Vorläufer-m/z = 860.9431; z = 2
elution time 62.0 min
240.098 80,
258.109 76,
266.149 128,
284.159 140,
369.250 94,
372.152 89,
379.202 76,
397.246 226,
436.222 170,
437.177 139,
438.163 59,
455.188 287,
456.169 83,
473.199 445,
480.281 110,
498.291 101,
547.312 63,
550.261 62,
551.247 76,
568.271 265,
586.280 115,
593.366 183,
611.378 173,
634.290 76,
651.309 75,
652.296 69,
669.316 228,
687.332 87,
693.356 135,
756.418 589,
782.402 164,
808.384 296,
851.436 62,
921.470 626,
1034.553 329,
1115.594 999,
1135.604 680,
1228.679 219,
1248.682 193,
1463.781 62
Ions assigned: y_11 1135.604; y_9 921.470; b_4 473.199; y_10 1034.553; y_8 808.384; b_4-H2O 455.188; b_5-H2O 568.271; b_6-H2O 669.316; y_12 1248.682; y_4 436.222; b_7-H2O 782.402; y_7 693.356; b_5 586.280; b_3 372.152; b_6 687.332; b_4-NH3 456.169; b_2-H2O 240.098; b_2 258.109; y_3 379.202; y_14 1463.781
Plausible peptides:
1. (+42.01)-TNNTLTIIDSGIGMTK: 0.85
Elemental formula: C72H125N19O27S
Monoisotopic mass: 1719.8713 Da
Error: +0.2 ppm
Bond coverage: 10 of 15
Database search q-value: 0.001
Precursor neutral mass: 1719.872 Da

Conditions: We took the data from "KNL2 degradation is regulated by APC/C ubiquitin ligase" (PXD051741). Material from Arabidopsis thaliana was analysed. Sample details: extract: IgG bead affinity purification, in-gel tryptic digest. Digestion: trypsin. For these measurements the instrument was maXis.